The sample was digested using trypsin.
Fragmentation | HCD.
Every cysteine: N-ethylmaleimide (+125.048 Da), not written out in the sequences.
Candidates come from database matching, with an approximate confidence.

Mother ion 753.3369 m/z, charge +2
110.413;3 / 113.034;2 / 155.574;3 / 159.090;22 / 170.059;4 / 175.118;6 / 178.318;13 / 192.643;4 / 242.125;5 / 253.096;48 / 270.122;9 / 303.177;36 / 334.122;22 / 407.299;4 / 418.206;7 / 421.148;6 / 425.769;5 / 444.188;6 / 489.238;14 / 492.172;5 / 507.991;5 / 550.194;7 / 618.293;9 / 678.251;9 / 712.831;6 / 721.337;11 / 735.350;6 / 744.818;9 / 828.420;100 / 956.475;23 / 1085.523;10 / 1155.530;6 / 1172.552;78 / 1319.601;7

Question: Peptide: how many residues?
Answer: The peptide is 12 residues long.

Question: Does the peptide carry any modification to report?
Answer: Yes. Modification(s): oxidation on M2.

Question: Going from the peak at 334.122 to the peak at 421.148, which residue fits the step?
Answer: The gap amounts to 87.026; the matching residue is serine (S) at residue mass 87.032.

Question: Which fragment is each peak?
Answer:
- 159.090: immonium W
- 175.118: y1
- 270.122: b2-CH4SO
- 303.177: y2
- 334.122: b2
- 418.206: y3
- 421.148: b3
- 489.238: y4
- 492.172: int M[+15.9949]SEQ
- 550.194: b4
- 618.293: y5
- 678.251: b5
- 721.337: prec-CH4SO++
- 744.818: prec-NH3++
- 828.420: y7
- 956.475: y8
- 1085.523: y9
- 1155.530: y10-NH3
- 1172.552: y10
- 1319.601: y11

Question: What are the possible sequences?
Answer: WM[+15.9949]SEQPLEADQR
Probability: 0.99
Not ruled out: none

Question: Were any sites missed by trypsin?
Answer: Count: 0.

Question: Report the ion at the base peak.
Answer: The ion at m/z 828.420 is y7, corresponding to the last 7 residues (PLEADQR), charge 1+.